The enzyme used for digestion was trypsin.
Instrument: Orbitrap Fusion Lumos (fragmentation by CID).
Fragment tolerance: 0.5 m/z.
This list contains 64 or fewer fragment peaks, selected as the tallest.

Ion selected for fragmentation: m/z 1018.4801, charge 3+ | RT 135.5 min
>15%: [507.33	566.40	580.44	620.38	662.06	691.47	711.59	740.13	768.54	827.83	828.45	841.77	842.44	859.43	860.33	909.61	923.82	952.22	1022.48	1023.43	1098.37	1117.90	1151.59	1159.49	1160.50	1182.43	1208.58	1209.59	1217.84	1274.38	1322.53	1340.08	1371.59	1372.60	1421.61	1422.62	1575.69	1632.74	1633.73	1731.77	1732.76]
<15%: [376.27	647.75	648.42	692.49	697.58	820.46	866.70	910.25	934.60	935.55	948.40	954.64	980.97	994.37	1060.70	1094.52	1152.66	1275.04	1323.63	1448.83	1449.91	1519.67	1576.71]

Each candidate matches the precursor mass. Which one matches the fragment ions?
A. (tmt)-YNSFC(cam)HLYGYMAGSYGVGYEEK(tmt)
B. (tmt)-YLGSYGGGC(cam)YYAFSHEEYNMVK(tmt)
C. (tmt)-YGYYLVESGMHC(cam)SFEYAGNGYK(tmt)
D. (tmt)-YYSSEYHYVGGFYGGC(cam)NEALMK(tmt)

Option D: (tmt)-YYSSEYHYVGGFYGGC(cam)NEALMK(tmt). Matches among the b and y ions: 11 for A, 3 for B, 3 for C and 35 for D.

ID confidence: firm
Labelled peaks:
662.06  b8^2
580.44  b7^2
1208.58  y9
711.59  b9^2
923.82  b13^2
1633.73  y13 isotope
1371.59  y10
859.43  b5
1632.74  y13
1182.43  b18^2
1209.59  y9 isotope
1022.48  b6
768.54  b11^2
1274.38  b20^2
1217.84  b19^2
1372.60  y10 isotope
1340.08  b21^2
1159.49  b7
952.22  b14^2
740.13  b10^2
620.38  y3
691.47  y4
841.77  b12^2
1023.43  b6 isotope
1151.59  y8
1098.37  y17^2
507.33  y2
1117.90  b17^2
1732.76  y14 isotope
860.33  b5 isotope
1160.50  b7 isotope
1421.61  b9
1731.77  y14
1322.53  b8
1575.69  y12
1422.62  b9 isotope
934.60  y6
1152.66  y8 isotope
948.40  y15^2
376.27  y1
1576.71  y12 isotope
1060.70  b16^2
1323.63  b8 isotope
1094.52  y7
692.49  y4 isotope
820.46  y5
866.70  y14^2
935.55  y6 isotope